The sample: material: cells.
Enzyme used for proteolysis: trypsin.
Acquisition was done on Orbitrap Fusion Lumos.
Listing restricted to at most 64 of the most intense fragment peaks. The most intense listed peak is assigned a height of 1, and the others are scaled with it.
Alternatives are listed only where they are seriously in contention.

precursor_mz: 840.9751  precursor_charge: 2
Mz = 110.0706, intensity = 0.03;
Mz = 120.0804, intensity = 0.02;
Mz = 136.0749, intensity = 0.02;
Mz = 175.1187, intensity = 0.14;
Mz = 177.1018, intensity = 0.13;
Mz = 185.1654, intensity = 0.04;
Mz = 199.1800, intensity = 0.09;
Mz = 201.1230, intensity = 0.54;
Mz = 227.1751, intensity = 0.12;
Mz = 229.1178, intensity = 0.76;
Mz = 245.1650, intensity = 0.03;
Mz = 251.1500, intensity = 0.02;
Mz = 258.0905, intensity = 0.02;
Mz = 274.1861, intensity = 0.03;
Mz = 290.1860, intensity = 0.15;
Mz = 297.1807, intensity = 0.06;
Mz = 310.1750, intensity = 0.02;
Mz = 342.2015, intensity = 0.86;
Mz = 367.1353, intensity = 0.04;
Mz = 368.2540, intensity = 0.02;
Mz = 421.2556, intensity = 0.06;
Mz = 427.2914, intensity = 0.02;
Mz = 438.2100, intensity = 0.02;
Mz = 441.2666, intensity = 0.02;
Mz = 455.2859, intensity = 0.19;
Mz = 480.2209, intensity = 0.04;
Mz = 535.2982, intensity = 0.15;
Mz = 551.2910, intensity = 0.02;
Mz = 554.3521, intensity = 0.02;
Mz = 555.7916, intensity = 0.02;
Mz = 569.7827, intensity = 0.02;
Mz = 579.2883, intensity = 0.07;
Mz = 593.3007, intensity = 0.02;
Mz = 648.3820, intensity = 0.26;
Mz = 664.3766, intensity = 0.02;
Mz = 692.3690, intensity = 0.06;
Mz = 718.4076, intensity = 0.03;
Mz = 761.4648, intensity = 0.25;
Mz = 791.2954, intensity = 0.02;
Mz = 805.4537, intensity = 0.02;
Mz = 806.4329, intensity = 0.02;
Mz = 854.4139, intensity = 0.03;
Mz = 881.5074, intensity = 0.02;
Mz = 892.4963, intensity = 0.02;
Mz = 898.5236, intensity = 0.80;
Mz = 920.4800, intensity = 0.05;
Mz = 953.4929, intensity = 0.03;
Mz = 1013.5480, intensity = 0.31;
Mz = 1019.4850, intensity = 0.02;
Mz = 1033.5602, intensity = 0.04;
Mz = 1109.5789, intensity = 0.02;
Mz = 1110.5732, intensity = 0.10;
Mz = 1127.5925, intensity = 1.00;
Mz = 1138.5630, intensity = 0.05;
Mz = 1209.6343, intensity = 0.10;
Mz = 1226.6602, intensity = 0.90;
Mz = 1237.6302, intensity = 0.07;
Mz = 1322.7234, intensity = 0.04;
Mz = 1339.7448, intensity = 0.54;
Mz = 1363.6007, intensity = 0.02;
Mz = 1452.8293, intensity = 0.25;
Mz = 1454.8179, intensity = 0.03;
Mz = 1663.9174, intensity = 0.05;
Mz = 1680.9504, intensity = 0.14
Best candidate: DILLVNDHLLNFVR
Chance of being right: 0.99
Modifications: none; Formula: C77H125N21O21; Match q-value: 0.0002; Neutral mass: 1679.936 Da; Order not fixed by the main ion series: D1-I2
Peaks accounted for:
Mz = 110.0706, intensity = 0.03, annotation = immonium H;
Mz = 120.0804, intensity = 0.02, annotation = immonium F;
Mz = 136.0749, intensity = 0.02, annotation = ?;
Mz = 175.1187, intensity = 0.14, annotation = y1;
Mz = 177.1018, intensity = 0.13, annotation = ?;
Mz = 185.1654, intensity = 0.04, annotation = ?;
Mz = 199.1800, intensity = 0.09, annotation = internal IL-CO;
Mz = 201.1230, intensity = 0.54, annotation = a2;
Mz = 227.1751, intensity = 0.12, annotation = internal IL;
Mz = 229.1178, intensity = 0.76, annotation = b2;
Mz = 245.1650, intensity = 0.03, annotation = ?;
Mz = 251.1500, intensity = 0.02, annotation = internal HL;
Mz = 258.0905, intensity = 0.02, annotation = ?;
Mz = 274.1861, intensity = 0.03, annotation = y2;
Mz = 290.1860, intensity = 0.15, annotation = ?;
Mz = 297.1807, intensity = 0.06, annotation = ?;
Mz = 310.1750, intensity = 0.02, annotation = ?;
Mz = 342.2015, intensity = 0.86, annotation = b3;
Mz = 367.1353, intensity = 0.04, annotation = internal NDH;
Mz = 368.2540, intensity = 0.02, annotation = ?;
Mz = 421.2556, intensity = 0.06, annotation = y3;
Mz = 427.2914, intensity = 0.02, annotation = a4;
Mz = 438.2100, intensity = 0.02, annotation = ?;
Mz = 441.2666, intensity = 0.02, annotation = ?;
Mz = 455.2859, intensity = 0.19, annotation = b4;
Mz = 480.2209, intensity = 0.04, annotation = internal NDHL;
Mz = 535.2982, intensity = 0.15, annotation = y4;
Mz = 551.2910, intensity = 0.02, annotation = ?;
Mz = 554.3521, intensity = 0.02, annotation = b5;
Mz = 555.7916, intensity = 0.02, annotation = y9-NH3²⁺;
Mz = 569.7827, intensity = 0.02, annotation = ?;
Mz = 579.2883, intensity = 0.07, annotation = ?;
Mz = 593.3007, intensity = 0.02, annotation = ?;
Mz = 648.3820, intensity = 0.26, annotation = y5;
Mz = 664.3766, intensity = 0.02, annotation = ?;
Mz = 692.3690, intensity = 0.06, annotation = ?;
Mz = 718.4076, intensity = 0.03, annotation = y12-NH3²⁺;
Mz = 761.4648, intensity = 0.25, annotation = y6;
Mz = 791.2954, intensity = 0.02, annotation = ?;
Mz = 805.4537, intensity = 0.02, annotation = ?;
Mz = 806.4329, intensity = 0.02, annotation = ?;
Mz = 854.4139, intensity = 0.03, annotation = ?;
Mz = 881.5074, intensity = 0.02, annotation = ?;
Mz = 892.4963, intensity = 0.02, annotation = ?;
Mz = 898.5236, intensity = 0.80, annotation = y7;
Mz = 920.4800, intensity = 0.05, annotation = b8;
Mz = 953.4929, intensity = 0.03, annotation = ?;
Mz = 1013.5480, intensity = 0.31, annotation = y8;
Mz = 1019.4850, intensity = 0.02, annotation = ?;
Mz = 1033.5602, intensity = 0.04, annotation = b9;
Mz = 1109.5789, intensity = 0.02, annotation = y9-H2O;
Mz = 1110.5732, intensity = 0.10, annotation = y9-NH3;
Mz = 1127.5925, intensity = 1.00, annotation = y9;
Mz = 1138.5630, intensity = 0.05, annotation = ?;
Mz = 1209.6343, intensity = 0.10, annotation = y10-NH3;
Mz = 1226.6602, intensity = 0.90, annotation = y10;
Mz = 1237.6302, intensity = 0.07, annotation = ?;
Mz = 1322.7234, intensity = 0.04, annotation = y11-NH3;
Mz = 1339.7448, intensity = 0.54, annotation = y11;
Mz = 1363.6007, intensity = 0.02, annotation = ?;
Mz = 1452.8293, intensity = 0.25, annotation = y12;
Mz = 1454.8179, intensity = 0.03, annotation = ?;
Mz = 1663.9174, intensity = 0.05, annotation = ?;
Mz = 1680.9504, intensity = 0.14, annotation = ?